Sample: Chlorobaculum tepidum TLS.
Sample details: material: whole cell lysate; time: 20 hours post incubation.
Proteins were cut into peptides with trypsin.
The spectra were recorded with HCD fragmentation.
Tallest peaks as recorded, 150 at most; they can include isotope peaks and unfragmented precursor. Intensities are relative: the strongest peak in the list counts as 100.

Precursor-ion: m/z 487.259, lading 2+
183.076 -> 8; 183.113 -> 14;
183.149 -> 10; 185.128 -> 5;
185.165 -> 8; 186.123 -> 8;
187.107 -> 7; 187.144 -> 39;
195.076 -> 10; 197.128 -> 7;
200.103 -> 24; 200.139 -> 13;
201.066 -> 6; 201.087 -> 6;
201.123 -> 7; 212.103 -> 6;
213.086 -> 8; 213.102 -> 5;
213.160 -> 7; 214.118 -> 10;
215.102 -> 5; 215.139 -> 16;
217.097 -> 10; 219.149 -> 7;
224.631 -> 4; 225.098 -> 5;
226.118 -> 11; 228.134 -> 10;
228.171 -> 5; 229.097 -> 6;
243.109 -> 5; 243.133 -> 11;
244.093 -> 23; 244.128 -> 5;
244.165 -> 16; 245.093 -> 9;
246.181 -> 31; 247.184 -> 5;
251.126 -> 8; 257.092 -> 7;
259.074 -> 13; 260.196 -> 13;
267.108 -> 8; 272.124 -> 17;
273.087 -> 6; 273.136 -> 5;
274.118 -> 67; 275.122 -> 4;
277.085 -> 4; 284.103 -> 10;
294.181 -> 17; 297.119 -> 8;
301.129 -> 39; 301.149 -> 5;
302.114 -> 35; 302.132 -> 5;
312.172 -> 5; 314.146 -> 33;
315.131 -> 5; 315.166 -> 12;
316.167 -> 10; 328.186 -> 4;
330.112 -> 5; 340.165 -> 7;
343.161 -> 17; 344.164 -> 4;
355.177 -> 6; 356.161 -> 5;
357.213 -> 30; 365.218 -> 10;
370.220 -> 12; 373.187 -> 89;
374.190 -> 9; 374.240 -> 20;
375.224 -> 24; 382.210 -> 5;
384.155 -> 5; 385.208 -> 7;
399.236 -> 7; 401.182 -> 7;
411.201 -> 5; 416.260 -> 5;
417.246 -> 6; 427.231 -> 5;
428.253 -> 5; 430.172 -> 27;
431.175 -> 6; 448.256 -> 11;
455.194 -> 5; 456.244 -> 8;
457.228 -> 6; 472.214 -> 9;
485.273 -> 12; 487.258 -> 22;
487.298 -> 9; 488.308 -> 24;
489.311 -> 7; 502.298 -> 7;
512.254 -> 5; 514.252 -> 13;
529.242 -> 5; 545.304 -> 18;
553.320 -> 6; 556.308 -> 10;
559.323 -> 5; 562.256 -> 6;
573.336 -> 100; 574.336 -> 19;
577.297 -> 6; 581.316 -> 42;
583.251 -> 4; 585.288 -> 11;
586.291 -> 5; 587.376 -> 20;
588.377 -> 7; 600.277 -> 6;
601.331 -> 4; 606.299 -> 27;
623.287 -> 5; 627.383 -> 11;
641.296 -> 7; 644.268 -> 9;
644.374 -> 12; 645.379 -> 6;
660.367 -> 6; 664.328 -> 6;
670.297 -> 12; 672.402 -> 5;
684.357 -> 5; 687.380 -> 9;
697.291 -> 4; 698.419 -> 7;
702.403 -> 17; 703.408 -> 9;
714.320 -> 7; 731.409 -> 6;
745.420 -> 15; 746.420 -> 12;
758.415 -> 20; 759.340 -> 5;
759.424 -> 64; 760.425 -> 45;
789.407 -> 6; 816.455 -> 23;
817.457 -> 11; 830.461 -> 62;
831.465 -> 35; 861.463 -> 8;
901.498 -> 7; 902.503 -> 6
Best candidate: GD[-18.0106]FVAQNIK
Match confidence: probable
Modified residues: dehydration on D2
Elemental formula: C44H68N12O13
Monoisotopic mass: 972.5029 Da
Matched intensity: 27%
Bonds covered: 5 of 8
Protein: Sulfur oxidation protein SoxB (soxB, Q8KDM5)
Residues the ladder does not order: G1-F3, I8-K9
Peak identities: y_2 (260.196); a_3 (274.118); a_3 isotope (275.122); b_3-H2O (284.103); b_3 (302.114); internal-AQN (314.146); y_3-NH3 (357.213); a_4 (373.187); a_4 isotope (374.190); y_3 (374.240); b_4 (401.182); internal-AQNI (427.231); b_5 (472.214); y_4-NH3 (485.273); parent++ (487.258); y_4 (502.298); y_5-NH3 (556.308); y_5 (573.336); y_5 isotope (574.336); b_6-NH3 (583.251); b_6 (600.277); y_6 (672.402); b_7-NH3 (697.291); b_7 (714.320)